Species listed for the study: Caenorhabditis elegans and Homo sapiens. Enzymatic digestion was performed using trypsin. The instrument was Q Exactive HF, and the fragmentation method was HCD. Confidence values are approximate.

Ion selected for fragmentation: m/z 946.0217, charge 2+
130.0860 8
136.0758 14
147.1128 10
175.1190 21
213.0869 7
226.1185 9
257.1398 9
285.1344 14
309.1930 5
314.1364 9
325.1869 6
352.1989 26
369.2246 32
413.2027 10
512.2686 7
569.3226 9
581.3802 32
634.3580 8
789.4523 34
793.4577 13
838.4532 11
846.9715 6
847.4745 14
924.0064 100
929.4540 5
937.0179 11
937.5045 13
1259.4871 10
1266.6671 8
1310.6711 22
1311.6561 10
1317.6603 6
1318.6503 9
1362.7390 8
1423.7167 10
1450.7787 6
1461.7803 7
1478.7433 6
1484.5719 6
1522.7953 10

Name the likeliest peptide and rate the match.
TPDVVLETSRPDIVPPR
Posterior probability: 99%

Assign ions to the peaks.
175.1190 y1 | 213.0869 int PD | 314.1364 b3 | 352.1989 y3-NH3 | 369.2246 y3 | 413.2027 b4 | 512.2686 b5 | 569.3226 y10(2+) | 581.3802 y5 | 789.4523 y14(2+) | 793.4577 y7 | 838.4532 y15-NH3(2+) | 846.9715 y15(2+) | 937.0179 precursor-H2O(2+) | 937.5045 precursor-NH3(2+) | 1266.6671 y11 | 1310.6711 b12 | 1362.7390 y12-NH3 | 1423.7167 b13 | 1461.7803 y13-NH3 | 1522.7953 b14

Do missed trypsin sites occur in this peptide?
Missed cleavages: none.

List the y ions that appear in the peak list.
y1, y3, y5, y7, y10, y11, y14 and y15.

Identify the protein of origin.
Probable coatomer subunit beta' (copb-2, Q20168, Caenorhabditis elegans), residues 935 to 951.